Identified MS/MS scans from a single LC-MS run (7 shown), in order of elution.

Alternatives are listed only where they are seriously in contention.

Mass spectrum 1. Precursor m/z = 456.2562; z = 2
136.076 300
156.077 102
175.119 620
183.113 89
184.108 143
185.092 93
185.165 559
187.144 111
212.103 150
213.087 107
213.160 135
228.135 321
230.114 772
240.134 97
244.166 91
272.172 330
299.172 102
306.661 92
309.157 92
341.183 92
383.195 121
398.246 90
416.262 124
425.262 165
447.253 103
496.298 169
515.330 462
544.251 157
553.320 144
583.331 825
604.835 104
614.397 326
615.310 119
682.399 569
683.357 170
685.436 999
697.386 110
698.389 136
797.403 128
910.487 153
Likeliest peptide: QTVSALHR
Match probability: 0.99
Precursor error: -0.7 ppm
Precursor neutral mass: 910.498 Da
Order not shown by the fragments: Q1-T2, L6-H7
Fragment assignments:
136.076 300 none
156.077 102 none
175.119 620 y1
183.113 89 none
184.108 143 none
185.092 93 none
185.165 559 none
187.144 111 none
212.103 150 b2-H2O
213.087 107 b2-NH3
213.160 135 none
228.135 321 none
230.114 772 b2
240.134 97 none
244.166 91 none
272.172 330 none
299.172 102 none
306.661 92 none
309.157 92 none
341.183 92 none
383.195 121 none
398.246 90 none
416.262 124 none
425.262 165 y3
447.253 103 p-H2O^2
496.298 169 y4
515.330 462 none
544.251 157 none
553.320 144 none
583.331 825 y5
604.835 104 none
614.397 326 none
615.310 119 none
682.399 569 y6
683.357 170 none
685.436 999 none
697.386 110 none
698.389 136 none
797.403 128 none
910.487 153 none

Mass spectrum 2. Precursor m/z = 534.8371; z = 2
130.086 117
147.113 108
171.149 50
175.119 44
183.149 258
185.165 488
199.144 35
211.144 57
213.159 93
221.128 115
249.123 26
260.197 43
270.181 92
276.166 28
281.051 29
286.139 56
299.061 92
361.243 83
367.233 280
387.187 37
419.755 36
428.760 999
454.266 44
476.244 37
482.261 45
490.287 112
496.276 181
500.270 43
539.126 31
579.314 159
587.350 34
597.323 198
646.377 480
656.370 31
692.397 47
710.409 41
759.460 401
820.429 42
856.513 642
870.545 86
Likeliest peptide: LVPLK[Formyl]ETIK
Match probability: 0.90
Precursor error: +0.6 ppm
Precursor neutral mass: 1067.660 Da
Order not shown by the fragments: L1-V2
Fragment assignments:
130.086 117 y1-NH3
147.113 108 y1
171.149 50 none
175.119 44 none
183.149 258 int PL-CO
185.165 488 a2
199.144 35 none
211.144 57 int PL
213.159 93 b2
221.128 115 none
249.123 26 none
260.197 43 y2
270.181 92 int LK[Formyl]
276.166 28 none
281.051 29 none
286.139 56 int K[Formyl]E
299.061 92 none
361.243 83 y3
367.233 280 int PLK[Formyl]
387.187 37 int K[Formyl]ET
419.755 36 y7-H2O^2
428.760 999 y7^2
454.266 44 none
476.244 37 none
482.261 45 none
490.287 112 y4
496.276 181 int PLK[Formyl]E
500.270 43 int LK[Formyl]ET
539.126 31 none
579.314 159 none
587.350 34 none
597.323 198 int PLK[Formyl]ET
646.377 480 y5
656.370 31 none
692.397 47 none
710.409 41 int PLK[Formyl]ETI
759.460 401 y6
820.429 42 none
856.513 642 y7
870.545 86 none

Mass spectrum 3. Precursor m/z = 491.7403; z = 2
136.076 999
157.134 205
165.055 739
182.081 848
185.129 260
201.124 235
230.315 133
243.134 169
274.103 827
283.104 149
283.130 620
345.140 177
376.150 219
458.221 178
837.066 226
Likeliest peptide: LASADIETY
Match probability: 0.99
Precursor error: +0.6 ppm
Precursor neutral mass: 981.466 Da
Order not shown by the fragments: L1-A2, S3-D5, I6-E7
Fragment assignments:
136.076 999 imm(Y)
157.134 205 a2
165.055 739 none
182.081 848 y1
185.129 260 b2
201.124 235 none
230.315 133 none
243.134 169 int IE
274.103 827 int SAD
283.104 149 none
283.130 620 y2
345.140 177 int ASAD
376.150 219 none
458.221 178 b5
837.066 226 none

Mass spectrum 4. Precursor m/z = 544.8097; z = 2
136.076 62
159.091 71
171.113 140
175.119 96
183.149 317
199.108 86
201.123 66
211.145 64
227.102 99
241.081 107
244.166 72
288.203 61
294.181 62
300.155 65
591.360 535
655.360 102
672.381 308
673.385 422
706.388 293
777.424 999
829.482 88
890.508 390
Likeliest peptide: TPIADLK[Formyl]FR
Match probability: 0.90
Precursor error: +2.1 ppm
Precursor neutral mass: 1087.605 Da
Order not shown by the fragments: T1-P2, L6-F8
Fragment assignments:
136.076 62 none
159.091 71 none
171.113 140 a2
175.119 96 y1
183.149 317 int PI-CO
199.108 86 b2
201.123 66 none
211.145 64 int PI
227.102 99 none
241.081 107 none
244.166 72 none
288.203 61 none
294.181 62 b3-H2O
300.155 65 int IAD
591.360 535 y4
655.360 102 none
672.381 308 none
673.385 422 none
706.388 293 y5
777.424 999 y6
829.482 88 none
890.508 390 y7

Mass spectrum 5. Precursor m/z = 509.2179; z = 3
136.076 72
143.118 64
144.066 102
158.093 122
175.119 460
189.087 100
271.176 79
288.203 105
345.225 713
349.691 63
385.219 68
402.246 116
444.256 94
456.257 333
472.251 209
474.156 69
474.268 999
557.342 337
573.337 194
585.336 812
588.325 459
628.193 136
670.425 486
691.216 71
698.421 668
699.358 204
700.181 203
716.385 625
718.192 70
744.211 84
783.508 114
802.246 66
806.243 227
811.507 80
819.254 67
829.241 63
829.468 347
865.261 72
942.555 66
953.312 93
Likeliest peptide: DTGTYEDFVEGLR, carrying an aluminium ion in place of three protons (+23.958 Da) at an undetermined site
Match probability: 0.90
Precursor neutral mass: 1524.632 Da
Fragment assignments:
136.076 72 imm(Y)
143.118 64 none
144.066 102 none
158.093 122 y1-NH3
175.119 460 y1
189.087 100 a2
271.176 79 y2-NH3
288.203 105 y2
345.225 713 y3
349.691 63 none
385.219 68 none
402.246 116 none
444.256 94 none
456.257 333 y4-H2O
472.251 209 none
474.156 69 none
474.268 999 y4
557.342 337 none
573.337 194 y5
585.336 812 none
588.325 459 none
628.193 136 none
670.425 486 none
691.216 71 b6
698.421 668 none
699.358 204 none
700.181 203 none
716.385 625 none
718.192 70 none
744.211 84 none
783.508 114 none
802.246 66 none
806.243 227 b7
811.507 80 none
819.254 67 none
829.241 63 none
829.468 347 none
865.261 72 none
942.555 66 none
953.312 93 b8

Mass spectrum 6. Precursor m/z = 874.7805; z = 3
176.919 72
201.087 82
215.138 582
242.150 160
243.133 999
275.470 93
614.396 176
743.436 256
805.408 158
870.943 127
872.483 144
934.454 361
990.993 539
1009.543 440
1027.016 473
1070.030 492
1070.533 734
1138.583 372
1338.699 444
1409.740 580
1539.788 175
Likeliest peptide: LELQSALEEAEASLEHEEGK[Formyl]ILR
Match probability: 0.90
Precursor error: +0.5 ppm
Precursor neutral mass: 2621.320 Da
Order not shown by the fragments: L1-E2, L3-Q4, S5-A6, A10-E11, S13-L14, G19-R23
Fragment assignments:
176.919 72 none
201.087 82 int EA
215.138 582 a2
242.150 160 int LQ
243.133 999 b2
275.470 93 none
614.396 176 y5
743.436 256 y6
805.408 158 y14^2
870.943 127 none
872.483 144 y7
934.454 361 y16^2
990.993 539 y17^2
1009.543 440 y8
1027.016 473 none
1070.030 492 y19^2
1070.533 734 y19^2 iso1
1138.583 372 y9
1338.699 444 y11
1409.740 580 y12
1539.788 175 none

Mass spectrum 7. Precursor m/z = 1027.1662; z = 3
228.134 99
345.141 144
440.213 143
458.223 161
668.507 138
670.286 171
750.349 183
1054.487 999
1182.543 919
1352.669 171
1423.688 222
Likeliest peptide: ENTLYQFQVSAM[Oxidation]NIAGLGAPSTVSEC[Carbamidomethyl]FK selected as M+1
Match probability: 0.85
Precursor neutral mass: 3078.477 Da (M+1 peak)
Order not shown by the fragments: E1-T3, Y5-I14, A15-L17, G18-A19, P20-V23, S24-K28
Fragment assignments:
228.134 99 int QV
345.141 144 b3
440.213 143 b4-H2O
458.223 161 b4
668.507 138 none
670.286 171 y5
750.349 183 none
1054.487 999 y9
1182.543 919 y11
1352.669 171 none
1423.688 222 y14

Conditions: Source species: Mus musculus. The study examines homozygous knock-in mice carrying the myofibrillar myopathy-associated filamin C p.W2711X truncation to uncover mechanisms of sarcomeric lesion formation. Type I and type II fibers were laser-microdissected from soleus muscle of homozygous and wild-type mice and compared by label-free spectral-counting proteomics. The sample: material: soleus muscle fiber sarcoplasm, laser-microdissected; extract: tryptic digest. The protein sample was treated with trypsin for digestion. Data acquired on Q Exactive.